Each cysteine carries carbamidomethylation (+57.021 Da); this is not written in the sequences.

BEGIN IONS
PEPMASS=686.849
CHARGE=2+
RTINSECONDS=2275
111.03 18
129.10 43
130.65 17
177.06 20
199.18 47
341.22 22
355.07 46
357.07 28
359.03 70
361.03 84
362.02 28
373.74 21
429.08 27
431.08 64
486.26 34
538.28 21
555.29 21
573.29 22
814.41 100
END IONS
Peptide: ILNAM[Oxidation]PDNQNVK
Certainty: tentative, 60%
Peak identities: 814.41 is y7+; 341.22 is b3+; 129.10 is y1-H2O+; 199.18 is a2+

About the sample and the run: The origin of the sample is Bacillus atrophaeus ATCC 9372. Sample conditions: strain: ATCC 9372; material: spores; extract: SDS-PAGE single band, trypsin digest. Peptides were generated by digestion with trypsin. The mass spectrometer was Q Exactive HF.